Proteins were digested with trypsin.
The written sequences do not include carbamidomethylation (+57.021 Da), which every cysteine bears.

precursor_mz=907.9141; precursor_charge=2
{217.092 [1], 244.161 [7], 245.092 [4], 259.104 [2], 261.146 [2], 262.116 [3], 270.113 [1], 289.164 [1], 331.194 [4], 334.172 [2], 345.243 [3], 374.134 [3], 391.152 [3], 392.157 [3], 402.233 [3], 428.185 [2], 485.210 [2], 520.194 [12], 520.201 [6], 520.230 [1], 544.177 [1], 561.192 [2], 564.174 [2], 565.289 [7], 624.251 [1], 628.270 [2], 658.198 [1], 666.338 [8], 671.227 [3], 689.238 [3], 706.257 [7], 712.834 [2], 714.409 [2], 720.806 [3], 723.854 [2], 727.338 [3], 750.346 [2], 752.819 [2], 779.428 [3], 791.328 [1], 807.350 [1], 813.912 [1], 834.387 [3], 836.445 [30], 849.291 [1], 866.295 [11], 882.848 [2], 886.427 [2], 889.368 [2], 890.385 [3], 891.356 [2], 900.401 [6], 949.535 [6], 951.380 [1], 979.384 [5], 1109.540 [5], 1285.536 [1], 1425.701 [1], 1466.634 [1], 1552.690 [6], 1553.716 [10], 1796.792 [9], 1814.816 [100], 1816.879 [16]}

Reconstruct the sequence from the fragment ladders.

The precursor ion at m/z 907.9141 carries charge 2+, so its neutral mass is 1813.814 Da.

The y series goes from the C-terminus, and its starting value is water plus a proton (19.018):
y2 244.161: +225.143 = a gap that may be K + P (this step gives no order)
y3 331.194: +87.033 = S
y4 402.233: +71.039 = A
y5 565.289: +163.056 = Y
y6 666.338: +101.049 = T
y7 779.428: +113.090 = L/I
y8 836.445: +57.017 = G
y9 949.535: +113.090 = L/I
y 1553.716: +604.181 = residues left unassigned
Gap from the last y ion to MH+: 261.10 = a gap that may be F + N (this step gives no order)

b ladder, read from the N-terminal end, beginning with a proton (1.007):
b2 262.116: +261.109 = a gap that may be F + N (this step gives no order)
b3 391.152: +129.036 = E
b4 520.201: +129.049 = E
b6 706.257: +186.056 = a gap that may be A + D, or E + G (this step gives no order)
b7 866.295: +160.038 = C(+57.02)
b8 979.384: +113.089 = L/I

Result: <gap 261.109>EE<gap 186.056>CLGLTYAS<gap 225.143>, incomplete where a mass is shown. I and L are not distinguished.

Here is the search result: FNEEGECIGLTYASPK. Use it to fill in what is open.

261.109 Da is FN, whose residues add up to 261.111.
186.056 Da is GE, whose residues add up to 186.064.
225.143 Da is PK, whose residues add up to 225.148.
Calculated mass 1813.819 Da; observed 1813.814 Da.

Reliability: near certain
What each peak is:
- 244.161: y2
- 245.092: b2-17
- 262.116: b2
- 331.194: y3
- 374.134: b3-17
- 391.152: b3
- 402.233: y4
- 520.201: b4
- 565.289: y5
- 666.338: y6
- 689.238: b6-17
- 706.257: b6
- 712.834: y13^2
- 779.428: y7
- 834.387: y15^2
- 836.445: y8
- 866.295: b7
- 949.535: y9
- 951.380: a8
- 979.384: b8
- 1109.540: y10
- 1466.634: b13-18
- 1553.716: y14
- 1814.816: prec